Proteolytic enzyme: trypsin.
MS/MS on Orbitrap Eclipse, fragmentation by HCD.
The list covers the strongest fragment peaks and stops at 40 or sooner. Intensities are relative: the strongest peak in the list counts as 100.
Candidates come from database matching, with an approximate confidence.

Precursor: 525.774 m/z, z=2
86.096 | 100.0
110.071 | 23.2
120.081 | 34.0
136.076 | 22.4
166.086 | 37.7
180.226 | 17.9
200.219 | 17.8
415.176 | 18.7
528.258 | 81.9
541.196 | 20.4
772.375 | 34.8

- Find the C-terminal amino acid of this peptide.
  Phenylalanine (F).

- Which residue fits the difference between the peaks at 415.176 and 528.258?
  It works out to 113.082, which fits leucine or isoleucine (L/I) (residue mass 113.084).

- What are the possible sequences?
  HNYIPFLF
Probability correct: 0.98
Competing matches: none found

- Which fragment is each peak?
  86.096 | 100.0 [imm(L/I)]
110.071 | 23.2 [imm(H)]
120.081 | 34.0 [imm(F)]
136.076 | 22.4 [imm(Y)]
166.086 | 37.7 [y1]
180.226 | 17.9 [?]
200.219 | 17.8 [?]
415.176 | 18.7 [b3]
528.258 | 81.9 [b4]
541.196 | 20.4 [?]
772.375 | 34.8 [b6]

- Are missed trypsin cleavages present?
  Count: 0.

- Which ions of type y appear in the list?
  y1.